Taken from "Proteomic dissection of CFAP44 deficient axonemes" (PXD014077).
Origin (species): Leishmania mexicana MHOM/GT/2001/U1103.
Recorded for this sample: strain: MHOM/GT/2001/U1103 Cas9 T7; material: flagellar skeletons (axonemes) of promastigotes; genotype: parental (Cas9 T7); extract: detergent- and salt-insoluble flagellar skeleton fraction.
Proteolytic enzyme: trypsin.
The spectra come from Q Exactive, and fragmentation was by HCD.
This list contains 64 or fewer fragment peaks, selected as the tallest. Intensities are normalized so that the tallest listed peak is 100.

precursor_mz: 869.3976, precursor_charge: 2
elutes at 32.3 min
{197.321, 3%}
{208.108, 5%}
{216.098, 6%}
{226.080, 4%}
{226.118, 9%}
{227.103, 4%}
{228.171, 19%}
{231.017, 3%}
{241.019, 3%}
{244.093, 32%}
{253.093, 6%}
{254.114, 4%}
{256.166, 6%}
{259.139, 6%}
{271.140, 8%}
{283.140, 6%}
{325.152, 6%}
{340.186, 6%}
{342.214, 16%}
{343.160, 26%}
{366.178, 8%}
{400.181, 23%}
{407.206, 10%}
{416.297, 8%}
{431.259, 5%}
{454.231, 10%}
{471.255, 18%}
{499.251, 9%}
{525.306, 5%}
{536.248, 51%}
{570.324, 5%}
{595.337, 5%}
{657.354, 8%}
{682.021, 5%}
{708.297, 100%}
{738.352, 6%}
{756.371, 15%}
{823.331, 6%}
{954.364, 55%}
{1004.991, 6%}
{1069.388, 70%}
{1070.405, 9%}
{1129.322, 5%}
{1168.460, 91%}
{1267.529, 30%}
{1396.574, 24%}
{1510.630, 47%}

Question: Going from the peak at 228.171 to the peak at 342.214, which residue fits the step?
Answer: The step is 114.043; asparagine (N) has residue mass 114.043 and matches it.

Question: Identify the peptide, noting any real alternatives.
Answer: VKNEVVDMDGDEMTR (very high, 99%)

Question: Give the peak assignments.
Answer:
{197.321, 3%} ?
{208.108, 5%} ?
{216.098, 6%} int(NE-CO)
{226.080, 4%} int(NE-H2O)
{226.118, 9%} ?
{227.103, 4%} ?
{228.171, 19%} b2
{231.017, 3%} ?
{241.019, 3%} ?
{244.093, 32%} int(NE)
{253.093, 6%} ?
{254.114, 4%} ?
{256.166, 6%} ?
{259.139, 6%} y2-NH3
{271.140, 8%} ?
{283.140, 6%} ?
{325.152, 6%} int(NEV-H2O)
{340.186, 6%} ?
{342.214, 16%} b3
{343.160, 26%} int(NEV)
{366.178, 8%} ?
{400.181, 23%} ?
{407.206, 10%} y3
{416.297, 8%} ?
{431.259, 5%} ?
{454.231, 10%} b4-NH3
{471.255, 18%} b4
{499.251, 9%} ?
{525.306, 5%} ?
{536.248, 51%} y4
{570.324, 5%} b5
{595.337, 5%} ?
{657.354, 8%} ?
{682.021, 5%} ?
{708.297, 100%} y6
{738.352, 6%} ?
{756.371, 15%} ?
{823.331, 6%} y7
{954.364, 55%} y8
{1004.991, 6%} ?
{1069.388, 70%} y9
{1070.405, 9%} ?
{1129.322, 5%} ?
{1168.460, 91%} y10
{1267.529, 30%} y11
{1396.574, 24%} y12
{1510.630, 47%} ?

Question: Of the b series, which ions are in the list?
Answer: b2, b3, b4 and b5.

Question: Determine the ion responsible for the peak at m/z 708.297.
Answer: m/z 708.297 corresponds to y6, i.e. the last 6 residues (GDEMTR), charge 1+.